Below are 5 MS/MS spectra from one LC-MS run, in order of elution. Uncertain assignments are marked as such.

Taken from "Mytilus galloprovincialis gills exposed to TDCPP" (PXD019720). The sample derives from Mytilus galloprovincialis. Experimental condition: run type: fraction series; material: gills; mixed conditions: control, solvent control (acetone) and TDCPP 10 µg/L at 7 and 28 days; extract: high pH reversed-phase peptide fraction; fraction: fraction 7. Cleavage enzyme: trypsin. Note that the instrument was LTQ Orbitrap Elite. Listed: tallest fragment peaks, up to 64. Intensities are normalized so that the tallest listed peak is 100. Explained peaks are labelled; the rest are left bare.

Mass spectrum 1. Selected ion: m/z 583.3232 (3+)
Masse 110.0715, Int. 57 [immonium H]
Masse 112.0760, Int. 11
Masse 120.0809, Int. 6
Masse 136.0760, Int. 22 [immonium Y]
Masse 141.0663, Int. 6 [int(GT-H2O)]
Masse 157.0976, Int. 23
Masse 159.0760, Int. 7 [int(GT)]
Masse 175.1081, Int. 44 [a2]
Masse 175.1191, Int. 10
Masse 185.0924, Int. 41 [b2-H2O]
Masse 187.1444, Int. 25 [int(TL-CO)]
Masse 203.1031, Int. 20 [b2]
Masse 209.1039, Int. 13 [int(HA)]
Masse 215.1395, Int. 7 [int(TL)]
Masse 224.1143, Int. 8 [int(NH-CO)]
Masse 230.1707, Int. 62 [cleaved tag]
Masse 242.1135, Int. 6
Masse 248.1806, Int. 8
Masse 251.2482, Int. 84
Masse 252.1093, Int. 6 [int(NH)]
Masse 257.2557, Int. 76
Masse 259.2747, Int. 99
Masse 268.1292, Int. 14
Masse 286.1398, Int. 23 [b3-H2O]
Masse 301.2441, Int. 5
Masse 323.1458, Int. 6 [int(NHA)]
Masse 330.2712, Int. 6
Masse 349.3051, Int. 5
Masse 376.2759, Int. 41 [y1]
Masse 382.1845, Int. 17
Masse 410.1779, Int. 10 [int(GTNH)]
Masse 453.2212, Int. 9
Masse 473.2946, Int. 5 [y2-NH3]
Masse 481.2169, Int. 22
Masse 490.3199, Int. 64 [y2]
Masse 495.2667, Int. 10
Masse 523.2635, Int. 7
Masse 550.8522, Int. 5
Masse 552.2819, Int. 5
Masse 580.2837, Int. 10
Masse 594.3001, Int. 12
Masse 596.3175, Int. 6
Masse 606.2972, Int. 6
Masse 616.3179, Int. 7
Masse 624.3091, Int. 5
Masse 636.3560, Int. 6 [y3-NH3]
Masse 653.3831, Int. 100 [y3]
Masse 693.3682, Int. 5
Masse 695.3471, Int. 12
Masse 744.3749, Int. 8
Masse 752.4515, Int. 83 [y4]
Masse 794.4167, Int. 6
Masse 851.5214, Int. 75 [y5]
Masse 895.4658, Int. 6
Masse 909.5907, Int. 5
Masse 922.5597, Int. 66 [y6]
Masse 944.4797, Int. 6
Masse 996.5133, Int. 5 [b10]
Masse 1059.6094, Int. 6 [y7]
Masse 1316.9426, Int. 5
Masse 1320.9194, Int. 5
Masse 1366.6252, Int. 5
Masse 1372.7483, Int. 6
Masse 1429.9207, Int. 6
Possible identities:
* TTTLGTNHAVVYNK[TMT6plex] [0.99]
Precursor error: +0.6 ppm; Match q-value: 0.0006; Neutral mass: 1746.948 Da

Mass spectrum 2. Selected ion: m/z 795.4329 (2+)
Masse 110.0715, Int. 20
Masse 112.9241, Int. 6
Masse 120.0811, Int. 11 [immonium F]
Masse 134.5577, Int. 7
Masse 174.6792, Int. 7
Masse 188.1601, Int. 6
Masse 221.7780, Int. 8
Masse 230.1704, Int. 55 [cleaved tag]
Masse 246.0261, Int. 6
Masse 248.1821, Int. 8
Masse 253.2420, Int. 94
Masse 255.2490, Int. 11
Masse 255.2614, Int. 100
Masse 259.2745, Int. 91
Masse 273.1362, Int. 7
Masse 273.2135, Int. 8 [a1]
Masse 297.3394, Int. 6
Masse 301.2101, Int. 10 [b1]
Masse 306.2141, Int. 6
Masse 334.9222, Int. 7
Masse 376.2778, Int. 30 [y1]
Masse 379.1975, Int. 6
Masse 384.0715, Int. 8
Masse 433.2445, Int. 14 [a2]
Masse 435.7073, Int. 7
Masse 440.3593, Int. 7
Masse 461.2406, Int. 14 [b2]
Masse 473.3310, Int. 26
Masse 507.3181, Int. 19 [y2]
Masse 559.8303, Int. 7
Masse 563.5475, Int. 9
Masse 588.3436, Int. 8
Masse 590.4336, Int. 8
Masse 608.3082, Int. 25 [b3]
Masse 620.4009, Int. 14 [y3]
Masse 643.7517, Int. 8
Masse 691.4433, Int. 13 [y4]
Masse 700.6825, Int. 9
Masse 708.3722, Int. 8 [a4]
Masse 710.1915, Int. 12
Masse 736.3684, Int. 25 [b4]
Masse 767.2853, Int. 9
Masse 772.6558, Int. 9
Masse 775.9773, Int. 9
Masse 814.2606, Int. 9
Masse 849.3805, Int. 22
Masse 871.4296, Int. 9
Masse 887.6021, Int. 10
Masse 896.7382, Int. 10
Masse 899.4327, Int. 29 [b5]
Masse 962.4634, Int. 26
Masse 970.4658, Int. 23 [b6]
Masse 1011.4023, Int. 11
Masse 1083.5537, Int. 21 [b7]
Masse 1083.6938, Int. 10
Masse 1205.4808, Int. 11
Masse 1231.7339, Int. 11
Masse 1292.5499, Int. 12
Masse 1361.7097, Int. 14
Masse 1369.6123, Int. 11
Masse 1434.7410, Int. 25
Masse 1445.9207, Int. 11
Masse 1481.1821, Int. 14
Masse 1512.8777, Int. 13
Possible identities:
* [TMT6plex]-AC[Carbamidomethyl]FQYAIMK[TMT6plex] [0.99]
Precursor error: +0.1 ppm; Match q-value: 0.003; Neutral mass: 1588.851 Da

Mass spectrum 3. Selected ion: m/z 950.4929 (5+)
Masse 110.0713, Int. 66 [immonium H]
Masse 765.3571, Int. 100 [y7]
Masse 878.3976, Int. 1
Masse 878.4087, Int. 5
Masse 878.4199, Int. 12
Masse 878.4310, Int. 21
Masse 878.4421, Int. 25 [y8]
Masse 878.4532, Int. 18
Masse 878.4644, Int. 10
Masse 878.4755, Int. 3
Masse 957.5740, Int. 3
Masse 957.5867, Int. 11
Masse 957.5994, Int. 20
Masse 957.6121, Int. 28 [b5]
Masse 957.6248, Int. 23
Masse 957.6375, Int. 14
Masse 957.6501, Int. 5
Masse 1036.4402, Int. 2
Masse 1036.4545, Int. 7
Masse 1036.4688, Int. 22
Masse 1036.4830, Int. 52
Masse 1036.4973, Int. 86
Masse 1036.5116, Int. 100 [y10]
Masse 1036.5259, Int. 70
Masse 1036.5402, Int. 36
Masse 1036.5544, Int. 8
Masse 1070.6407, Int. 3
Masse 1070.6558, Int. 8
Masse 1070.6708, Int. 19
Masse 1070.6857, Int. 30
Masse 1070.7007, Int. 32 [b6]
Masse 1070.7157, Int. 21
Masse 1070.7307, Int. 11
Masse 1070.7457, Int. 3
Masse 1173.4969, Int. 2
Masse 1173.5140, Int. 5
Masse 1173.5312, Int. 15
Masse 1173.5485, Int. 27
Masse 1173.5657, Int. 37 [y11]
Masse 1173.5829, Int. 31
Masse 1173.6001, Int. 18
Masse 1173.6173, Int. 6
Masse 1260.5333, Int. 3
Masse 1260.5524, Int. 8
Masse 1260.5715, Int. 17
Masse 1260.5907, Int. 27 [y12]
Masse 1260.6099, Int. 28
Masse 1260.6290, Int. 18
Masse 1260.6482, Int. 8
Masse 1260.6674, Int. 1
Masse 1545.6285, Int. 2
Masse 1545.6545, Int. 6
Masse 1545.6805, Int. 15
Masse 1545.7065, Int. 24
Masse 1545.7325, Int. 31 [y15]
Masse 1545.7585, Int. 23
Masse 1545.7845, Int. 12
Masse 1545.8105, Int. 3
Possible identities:
* [TMT6plex]-K[TMT6plex]PVSSIPSEYAYASVIRPSEEPIENPSTSHSALGVSMSER via the M+1 peak [0.60]
Neutral mass: 4747.428 Da (M+1 peak)

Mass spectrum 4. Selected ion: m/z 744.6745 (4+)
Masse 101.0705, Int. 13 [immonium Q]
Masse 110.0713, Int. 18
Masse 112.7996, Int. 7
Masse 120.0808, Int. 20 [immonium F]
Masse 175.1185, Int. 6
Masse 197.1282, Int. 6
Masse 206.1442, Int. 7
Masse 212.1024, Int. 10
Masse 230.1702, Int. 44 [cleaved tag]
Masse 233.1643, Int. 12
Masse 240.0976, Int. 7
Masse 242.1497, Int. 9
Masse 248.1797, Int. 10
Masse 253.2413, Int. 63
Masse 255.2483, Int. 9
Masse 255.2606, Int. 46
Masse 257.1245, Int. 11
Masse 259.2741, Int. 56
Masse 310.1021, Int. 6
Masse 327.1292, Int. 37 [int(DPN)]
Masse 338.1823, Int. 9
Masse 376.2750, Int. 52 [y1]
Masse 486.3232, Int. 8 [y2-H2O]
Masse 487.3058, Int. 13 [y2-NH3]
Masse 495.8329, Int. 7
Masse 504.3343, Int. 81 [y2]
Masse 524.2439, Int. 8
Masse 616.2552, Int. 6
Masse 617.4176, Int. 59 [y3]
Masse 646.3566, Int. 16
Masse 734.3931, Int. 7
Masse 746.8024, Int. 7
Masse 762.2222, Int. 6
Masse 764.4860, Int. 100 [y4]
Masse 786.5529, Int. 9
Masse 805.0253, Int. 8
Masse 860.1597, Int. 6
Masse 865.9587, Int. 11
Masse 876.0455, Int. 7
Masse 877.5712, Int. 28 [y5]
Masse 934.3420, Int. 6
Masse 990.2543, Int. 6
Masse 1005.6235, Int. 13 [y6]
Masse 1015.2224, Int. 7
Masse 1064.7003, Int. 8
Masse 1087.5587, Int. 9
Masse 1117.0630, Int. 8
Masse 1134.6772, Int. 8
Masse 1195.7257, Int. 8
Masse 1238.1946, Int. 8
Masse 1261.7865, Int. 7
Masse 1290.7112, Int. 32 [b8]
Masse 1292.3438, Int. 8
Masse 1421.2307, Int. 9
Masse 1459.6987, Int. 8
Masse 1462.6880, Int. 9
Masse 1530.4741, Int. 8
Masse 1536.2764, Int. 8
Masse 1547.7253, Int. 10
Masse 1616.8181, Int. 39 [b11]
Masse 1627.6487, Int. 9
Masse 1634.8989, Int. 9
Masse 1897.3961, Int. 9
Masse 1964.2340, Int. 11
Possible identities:
* [TMT6plex]-QK[TMT6plex]QTSSGDPNDLIQQLFIQK[TMT6plex] [0.90]
Precursor error: -0.2 ppm; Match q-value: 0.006; Neutral mass: 2974.669 Da

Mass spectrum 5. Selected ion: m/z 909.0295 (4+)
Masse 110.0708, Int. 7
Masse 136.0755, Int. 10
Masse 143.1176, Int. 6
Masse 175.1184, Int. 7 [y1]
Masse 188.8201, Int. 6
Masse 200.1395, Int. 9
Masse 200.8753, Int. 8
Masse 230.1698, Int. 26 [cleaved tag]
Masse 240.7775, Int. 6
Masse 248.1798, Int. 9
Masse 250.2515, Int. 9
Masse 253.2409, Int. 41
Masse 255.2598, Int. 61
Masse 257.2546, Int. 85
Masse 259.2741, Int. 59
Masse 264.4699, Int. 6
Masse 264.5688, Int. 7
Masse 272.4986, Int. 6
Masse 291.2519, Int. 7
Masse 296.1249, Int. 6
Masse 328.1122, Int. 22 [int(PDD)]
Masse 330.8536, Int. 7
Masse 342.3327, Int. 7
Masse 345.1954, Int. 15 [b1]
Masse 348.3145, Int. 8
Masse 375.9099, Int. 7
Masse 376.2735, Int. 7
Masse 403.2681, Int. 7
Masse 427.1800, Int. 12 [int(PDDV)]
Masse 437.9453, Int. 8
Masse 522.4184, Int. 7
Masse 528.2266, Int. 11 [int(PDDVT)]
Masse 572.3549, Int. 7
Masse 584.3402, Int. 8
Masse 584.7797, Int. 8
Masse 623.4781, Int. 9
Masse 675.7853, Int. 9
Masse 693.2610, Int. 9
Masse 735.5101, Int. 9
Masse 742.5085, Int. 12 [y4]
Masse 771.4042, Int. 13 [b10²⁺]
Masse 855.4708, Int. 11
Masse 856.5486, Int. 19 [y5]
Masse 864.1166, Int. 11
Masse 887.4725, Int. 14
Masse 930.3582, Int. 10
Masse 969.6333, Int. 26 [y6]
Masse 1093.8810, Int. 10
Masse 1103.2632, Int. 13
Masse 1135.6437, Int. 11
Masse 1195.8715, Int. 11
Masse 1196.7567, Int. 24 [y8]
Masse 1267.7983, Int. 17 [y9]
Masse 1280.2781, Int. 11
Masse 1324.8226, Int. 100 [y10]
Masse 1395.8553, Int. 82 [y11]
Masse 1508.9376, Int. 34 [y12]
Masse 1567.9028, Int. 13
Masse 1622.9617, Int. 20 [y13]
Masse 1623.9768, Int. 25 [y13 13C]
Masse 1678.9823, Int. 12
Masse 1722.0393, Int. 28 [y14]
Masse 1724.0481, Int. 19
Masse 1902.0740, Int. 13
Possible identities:
* [TMT6plex]-DINK[TMT6plex]N[Deamidated]GIPDDVTAVVNLAGANILNPLK[TMT6plex]R [0.80]
* [TMT6plex]-DIN[Deamidated]K[TMT6plex]NGIPDDVTAVVNLAGANILNPLK[TMT6plex]R [0.10]
Neutral mass: 3632.089 Da